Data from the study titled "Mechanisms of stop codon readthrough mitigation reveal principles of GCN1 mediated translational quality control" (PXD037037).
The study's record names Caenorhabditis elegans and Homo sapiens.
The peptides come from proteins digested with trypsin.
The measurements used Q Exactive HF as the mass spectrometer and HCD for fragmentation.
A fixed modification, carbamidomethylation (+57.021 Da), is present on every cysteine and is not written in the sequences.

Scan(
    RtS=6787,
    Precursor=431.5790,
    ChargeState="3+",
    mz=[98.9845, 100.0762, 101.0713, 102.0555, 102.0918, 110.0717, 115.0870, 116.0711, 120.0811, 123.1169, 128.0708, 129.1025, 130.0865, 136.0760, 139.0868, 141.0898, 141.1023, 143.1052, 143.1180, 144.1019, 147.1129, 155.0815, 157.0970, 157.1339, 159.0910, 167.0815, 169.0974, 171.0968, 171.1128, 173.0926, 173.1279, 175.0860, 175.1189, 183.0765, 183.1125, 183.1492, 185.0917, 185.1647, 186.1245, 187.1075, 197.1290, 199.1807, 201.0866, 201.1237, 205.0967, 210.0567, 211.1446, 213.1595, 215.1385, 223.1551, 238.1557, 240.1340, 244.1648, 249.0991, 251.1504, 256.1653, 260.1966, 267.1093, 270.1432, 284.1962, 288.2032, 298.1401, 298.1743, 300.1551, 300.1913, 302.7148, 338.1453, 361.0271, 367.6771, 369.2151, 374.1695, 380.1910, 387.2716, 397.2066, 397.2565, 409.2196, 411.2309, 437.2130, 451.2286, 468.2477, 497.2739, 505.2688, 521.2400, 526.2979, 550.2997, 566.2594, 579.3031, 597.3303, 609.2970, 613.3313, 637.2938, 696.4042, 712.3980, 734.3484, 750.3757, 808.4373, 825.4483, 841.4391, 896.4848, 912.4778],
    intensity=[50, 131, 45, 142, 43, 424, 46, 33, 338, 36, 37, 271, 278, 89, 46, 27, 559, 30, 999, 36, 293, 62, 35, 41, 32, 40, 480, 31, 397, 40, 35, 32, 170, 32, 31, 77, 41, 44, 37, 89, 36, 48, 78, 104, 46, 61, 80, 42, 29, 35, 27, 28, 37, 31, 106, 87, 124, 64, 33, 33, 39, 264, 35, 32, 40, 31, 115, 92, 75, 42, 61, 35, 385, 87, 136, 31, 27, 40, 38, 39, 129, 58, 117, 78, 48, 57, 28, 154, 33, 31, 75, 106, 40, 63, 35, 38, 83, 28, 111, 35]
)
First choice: unknown
Measured neutral mass: 1291.715 Da